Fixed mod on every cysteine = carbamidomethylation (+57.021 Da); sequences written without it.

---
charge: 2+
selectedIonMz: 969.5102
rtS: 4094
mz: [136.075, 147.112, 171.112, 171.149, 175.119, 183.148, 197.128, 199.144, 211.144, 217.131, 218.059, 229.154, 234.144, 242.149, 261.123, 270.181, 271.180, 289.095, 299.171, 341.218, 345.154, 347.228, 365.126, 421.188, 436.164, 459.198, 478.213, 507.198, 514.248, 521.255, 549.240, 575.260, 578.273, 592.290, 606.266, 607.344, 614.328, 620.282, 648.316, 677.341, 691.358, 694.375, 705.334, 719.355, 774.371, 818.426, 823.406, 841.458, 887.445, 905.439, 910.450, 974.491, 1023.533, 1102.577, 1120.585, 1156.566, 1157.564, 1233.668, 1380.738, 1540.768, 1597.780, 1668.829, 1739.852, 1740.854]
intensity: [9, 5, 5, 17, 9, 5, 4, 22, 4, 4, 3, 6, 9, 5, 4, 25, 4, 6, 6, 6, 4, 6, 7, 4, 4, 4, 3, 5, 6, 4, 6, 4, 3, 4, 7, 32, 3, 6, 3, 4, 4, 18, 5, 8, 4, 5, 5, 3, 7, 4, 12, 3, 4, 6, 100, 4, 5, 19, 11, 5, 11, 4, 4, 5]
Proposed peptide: VVAAGCFLPLSESPYLSK
Match confidence: almost certain, 99%
Modifications: only the fixed ones | Molecular formula: C89H140N20O26S | Share of listed intensity explained: 76% | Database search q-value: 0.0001 | Residues whose order the peaks leave open: S11-E12, P14-Y15
Assignments: y1 +K (147.112), y2 +S (234.144), y3 +L (347.228), y5 +PY (607.344), y6 +S (694.375), y8 +SE (910.450), y9 +L (1023.533), y10 +P (1120.585), y11 +L (1233.668), y12 +F (1380.738), y13 +C (1540.768), y14 +G (1597.780), y15 +A (1668.829), y16 +A (1739.852), b2 +VV (199.144), b3 +A (270.181), b4 +A (341.218), b7 +GCF (705.334), b8 +L (818.426), y10-H2O (1102.577), a2 (171.149), a7 (677.341), VA internal (171.112), LP-CO internal (183.148), LP internal (211.144), GC internal (218.059), VAA internal (242.149), PY internal (261.123), AGC internal (289.095), VAAG internal (299.171), GCF internal (365.126), CFL internal (421.188), AGCF internal (436.164), GCFL internal (478.213), PLSES internal (514.248), imm. Y (136.075), y16+i (1740.854)

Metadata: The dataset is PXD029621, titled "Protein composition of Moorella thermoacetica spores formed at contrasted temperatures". The specimen is from Moorella thermoacetica ATCC 39073. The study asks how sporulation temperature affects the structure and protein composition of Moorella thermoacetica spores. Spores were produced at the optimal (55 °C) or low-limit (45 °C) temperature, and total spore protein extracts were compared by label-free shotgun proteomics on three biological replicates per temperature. Sample details: strain: ATCC 39073; material: spores; treatment: sporulation at 55 °C; medium: meat liver agar; extract: total spore protein extract. The digestion used trypsin. Instrument and fragmentation method: Exactive Plus, HCD.